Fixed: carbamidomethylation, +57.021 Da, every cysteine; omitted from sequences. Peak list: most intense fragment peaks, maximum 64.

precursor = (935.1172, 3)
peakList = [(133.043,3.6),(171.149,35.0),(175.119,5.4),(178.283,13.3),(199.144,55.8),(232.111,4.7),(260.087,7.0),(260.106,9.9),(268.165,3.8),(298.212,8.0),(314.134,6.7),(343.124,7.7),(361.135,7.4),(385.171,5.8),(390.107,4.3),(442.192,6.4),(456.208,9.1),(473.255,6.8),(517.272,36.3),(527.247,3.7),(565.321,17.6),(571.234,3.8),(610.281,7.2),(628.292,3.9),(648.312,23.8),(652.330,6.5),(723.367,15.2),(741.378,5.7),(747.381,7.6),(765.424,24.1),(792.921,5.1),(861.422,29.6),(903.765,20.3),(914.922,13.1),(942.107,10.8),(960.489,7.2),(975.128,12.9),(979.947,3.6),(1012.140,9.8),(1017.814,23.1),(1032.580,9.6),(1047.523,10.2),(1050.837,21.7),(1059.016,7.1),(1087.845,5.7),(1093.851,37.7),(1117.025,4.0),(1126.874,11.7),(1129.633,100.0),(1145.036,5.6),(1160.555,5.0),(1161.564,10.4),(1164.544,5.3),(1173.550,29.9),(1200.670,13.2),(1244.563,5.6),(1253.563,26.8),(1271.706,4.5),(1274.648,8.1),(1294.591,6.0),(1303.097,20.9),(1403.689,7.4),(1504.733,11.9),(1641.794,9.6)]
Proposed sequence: VVVCGGDSTSSLHTELNSVNVMPSASR
Est. probability: 0.99
Also possible: none in contention
Mods: only the fixed ones
Formula: C114H191N35O43S2
Calculated mass: 2802.3276 Da
Mass error: +0.8 ppm
Explained intensity: 47%
Bonds covered: 17 of 26
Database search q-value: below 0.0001
Protein match: Cullin-7 (CUL7, Q14999)
Protein's organism: Homo sapiens
Order taken from the database: G6-D7, S8-L12, P23-S26
Ions assigned: 133.04: immonium C(cam), 171.15: a2, 175.12: y1, 199.14: b2, 232.11: internal-VC-CO, 260.09: internal-GDS, 260.11: internal-VC, 298.21: b3, 361.14: internal-GDST, 390.11: internal-CGGD, 517.27: y5, 648.31: y6, 747.38: y7, 861.42: y8, 960.49: y9, 1047.52: y10, 1059.02: y20++, 1145.04: y22++, 1161.56: y11, 1164.54: y23-H2O++, 1173.55: y23++, 1244.56: y24-H2O++, 1253.56: y24++, 1274.65: y12, 1294.59: y25-NH3++, 1303.10: y25++, 1403.69: y13, 1504.73: y14, 1641.79: y15

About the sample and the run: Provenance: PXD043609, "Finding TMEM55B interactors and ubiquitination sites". Sample species: Homo sapiens. Sample conditions: strain: U2OS; material: cells; genotype: overexpression of TMEM55B-GFP; extract: GFP immunoprecipitation, gel bands. Digest: trypsin. For these measurements the instrument was Orbitrap Fusion Lumos and fragmentation was done by HCD.